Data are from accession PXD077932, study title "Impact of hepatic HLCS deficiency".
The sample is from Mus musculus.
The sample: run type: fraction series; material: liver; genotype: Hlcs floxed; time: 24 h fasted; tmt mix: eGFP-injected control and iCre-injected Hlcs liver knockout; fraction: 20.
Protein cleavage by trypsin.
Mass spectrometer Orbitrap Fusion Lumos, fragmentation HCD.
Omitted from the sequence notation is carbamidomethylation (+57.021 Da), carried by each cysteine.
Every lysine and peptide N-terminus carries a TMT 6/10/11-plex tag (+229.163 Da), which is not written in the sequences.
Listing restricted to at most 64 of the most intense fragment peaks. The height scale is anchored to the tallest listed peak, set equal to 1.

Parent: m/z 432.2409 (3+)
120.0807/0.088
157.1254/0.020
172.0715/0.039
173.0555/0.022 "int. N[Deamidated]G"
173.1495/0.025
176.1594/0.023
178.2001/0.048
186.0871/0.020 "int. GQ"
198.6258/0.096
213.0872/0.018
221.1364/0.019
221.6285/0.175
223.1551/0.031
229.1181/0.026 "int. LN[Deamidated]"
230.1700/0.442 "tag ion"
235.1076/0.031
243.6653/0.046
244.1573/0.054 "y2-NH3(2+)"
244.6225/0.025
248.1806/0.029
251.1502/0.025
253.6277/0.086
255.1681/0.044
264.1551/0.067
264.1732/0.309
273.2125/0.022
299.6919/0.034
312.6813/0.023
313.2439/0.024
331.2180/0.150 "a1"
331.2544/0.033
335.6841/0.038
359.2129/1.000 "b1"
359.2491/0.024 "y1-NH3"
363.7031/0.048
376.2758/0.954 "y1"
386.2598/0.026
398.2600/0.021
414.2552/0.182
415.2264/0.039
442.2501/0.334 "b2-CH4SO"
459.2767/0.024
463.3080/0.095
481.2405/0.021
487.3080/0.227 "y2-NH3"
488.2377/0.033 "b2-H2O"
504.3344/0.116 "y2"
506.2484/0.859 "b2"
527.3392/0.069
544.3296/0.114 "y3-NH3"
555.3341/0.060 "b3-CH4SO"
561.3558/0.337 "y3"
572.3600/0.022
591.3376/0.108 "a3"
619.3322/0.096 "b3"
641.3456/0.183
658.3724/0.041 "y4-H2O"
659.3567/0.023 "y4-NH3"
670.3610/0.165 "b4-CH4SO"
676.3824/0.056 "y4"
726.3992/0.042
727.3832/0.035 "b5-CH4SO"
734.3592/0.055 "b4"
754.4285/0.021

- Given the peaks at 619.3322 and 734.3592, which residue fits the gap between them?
  The observed gap, 115.0270, agrees with the residue mass of asparagine (N) with deamidation, 115.0269.

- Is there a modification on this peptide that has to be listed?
  Yes - oxidation on M2 and deamidation on N4.

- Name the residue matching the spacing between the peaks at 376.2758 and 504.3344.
  Observed 128.0586, residue mass 128.0586, matched to glutamine (Q).

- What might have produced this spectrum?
  EM[Oxidation]LN[Deamidated]GQK
Reliability: 99%